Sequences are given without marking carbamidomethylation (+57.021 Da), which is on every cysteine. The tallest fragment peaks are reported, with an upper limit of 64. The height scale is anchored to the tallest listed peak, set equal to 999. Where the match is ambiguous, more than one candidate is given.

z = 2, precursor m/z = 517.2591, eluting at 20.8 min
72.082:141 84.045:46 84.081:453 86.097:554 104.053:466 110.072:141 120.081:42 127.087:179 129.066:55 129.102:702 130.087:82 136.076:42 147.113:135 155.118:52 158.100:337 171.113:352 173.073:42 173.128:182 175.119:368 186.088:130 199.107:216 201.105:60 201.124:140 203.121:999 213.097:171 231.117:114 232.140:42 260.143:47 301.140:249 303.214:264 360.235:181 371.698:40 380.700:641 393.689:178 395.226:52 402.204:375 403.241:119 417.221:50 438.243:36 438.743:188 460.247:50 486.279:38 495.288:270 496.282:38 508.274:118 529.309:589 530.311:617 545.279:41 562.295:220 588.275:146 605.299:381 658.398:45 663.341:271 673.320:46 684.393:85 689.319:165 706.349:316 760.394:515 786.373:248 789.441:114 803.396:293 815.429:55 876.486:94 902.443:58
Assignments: 175.12 (y1+) | 232.14 (y2+) | 403.24 (y3+) | 605.30 (y5+) | 706.35 (y6+) | 803.40 (y7+) | 402.20 (y7++) | 231.12 (b2+) | 588.28 (y5-NH3+) | 689.32 (y6-NH3+) | 786.37 (y7-NH3+) | 393.69 (y7-NH3++) | 203.12 (a2+) | 72.08 (Imm-V) | 104.05 (Imm-M)
Leading candidate: MVPTSDK(+43.01)GR (confidence 80%)
Neutral mass: 1032.504 Da

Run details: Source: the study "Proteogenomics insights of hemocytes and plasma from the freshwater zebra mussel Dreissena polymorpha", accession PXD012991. Source species: Dreissena polymorpha. The protease here was trypsin. MS/MS acquired on Q Exactive.